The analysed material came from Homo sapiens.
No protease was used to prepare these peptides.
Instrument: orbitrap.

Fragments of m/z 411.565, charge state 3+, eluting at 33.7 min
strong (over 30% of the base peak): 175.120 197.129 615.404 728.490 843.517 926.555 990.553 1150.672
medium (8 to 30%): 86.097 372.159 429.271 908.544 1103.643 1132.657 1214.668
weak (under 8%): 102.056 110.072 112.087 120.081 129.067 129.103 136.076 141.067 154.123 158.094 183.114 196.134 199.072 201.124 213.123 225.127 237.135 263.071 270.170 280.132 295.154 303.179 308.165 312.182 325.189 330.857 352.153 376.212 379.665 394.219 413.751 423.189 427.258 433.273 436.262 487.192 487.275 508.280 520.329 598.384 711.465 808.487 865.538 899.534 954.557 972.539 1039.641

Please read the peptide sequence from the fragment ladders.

Converting the precursor at m/z 411.565 (3+) to neutral mass gives 1231.673 Da.

y ions, from the C-terminus, starting at water plus a proton (19.018):
y1 175.120: +156.102 = R
y ion 615.404: +440.284 = an unresolved gap
y ion 728.490: +113.086 = L/I
y ion 843.517: +115.027 = D
y ion 990.553: +147.036 = M(+15.99)
y ion 1103.643: +113.090 = L/I
Subtract the last y ion from the whole peptide (MH+): 129.04 = E

Reading, N- to C-terminus: ELM[+15.9949]DL(440.284 Da)R (unresolved stretches are given as masses). L stands for leucine or isoleucine, which have the same mass.

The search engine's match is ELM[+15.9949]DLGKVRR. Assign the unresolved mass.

Gap 440.284 -> GKVR (440.286)
Total: 1231.671 Da calculated, 1231.673 Da from the precursor.

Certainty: near certain
Fragment ions: 926.56 = y8-CH4SO, 728.49 = y6, 843.52 = y7, 990.55 = y8, 615.40 = y5, 175.12 = y1, 86.10 = immonium L/I, 1103.64 = y9, 372.16 = b3-H2O, 598.38 = y5-NH3, 1039.64 = y9-CH4SO, 413.75 = y7-NH3^2, 972.54 = y8-H2O, 225.13 = b2-H2O, 102.06 = a1, 112.09 = immonium R-NH3, 330.86 = y8^3, 263.07 = internal M[+15.9949]D, 158.09 = y1-NH3, 711.47 = y6-NH3